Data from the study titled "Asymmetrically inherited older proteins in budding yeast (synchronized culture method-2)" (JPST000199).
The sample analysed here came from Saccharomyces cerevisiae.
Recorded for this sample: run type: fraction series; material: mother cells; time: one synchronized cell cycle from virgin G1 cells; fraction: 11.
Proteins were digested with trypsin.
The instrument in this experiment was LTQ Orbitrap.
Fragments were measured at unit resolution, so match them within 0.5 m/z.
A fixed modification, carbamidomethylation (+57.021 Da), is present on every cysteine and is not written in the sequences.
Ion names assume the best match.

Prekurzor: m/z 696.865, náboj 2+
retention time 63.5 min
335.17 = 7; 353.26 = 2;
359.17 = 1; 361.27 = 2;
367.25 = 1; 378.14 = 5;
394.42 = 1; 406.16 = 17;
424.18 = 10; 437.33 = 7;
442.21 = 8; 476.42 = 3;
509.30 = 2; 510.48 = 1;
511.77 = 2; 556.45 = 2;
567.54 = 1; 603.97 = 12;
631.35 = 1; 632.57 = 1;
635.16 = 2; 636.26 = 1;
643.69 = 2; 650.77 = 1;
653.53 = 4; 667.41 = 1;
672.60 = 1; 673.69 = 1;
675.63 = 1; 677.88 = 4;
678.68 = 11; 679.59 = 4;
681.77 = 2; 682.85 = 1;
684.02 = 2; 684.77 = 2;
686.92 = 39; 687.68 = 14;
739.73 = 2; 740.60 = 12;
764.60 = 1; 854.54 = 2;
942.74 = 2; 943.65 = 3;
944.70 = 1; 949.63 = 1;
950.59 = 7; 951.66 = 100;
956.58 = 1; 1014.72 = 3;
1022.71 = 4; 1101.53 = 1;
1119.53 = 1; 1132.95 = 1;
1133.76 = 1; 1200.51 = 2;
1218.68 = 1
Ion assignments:
740.60: y6
951.66: y8 +PN
476.42: y8 2+
1022.71: y9 +A
603.97: y11 2+ +PS
442.21: b5
653.53: b7 +PN
950.59: b10 +PSL
424.18: b5-H2O
Sequence: EGPSAPNPSLYVR(+6)
Assignment confidence: almost certain, 99%
Formula: C55[13C]6H95N17O20; Bonds covered: 5 of 12; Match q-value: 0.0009; Species: Saccharomyces cerevisiae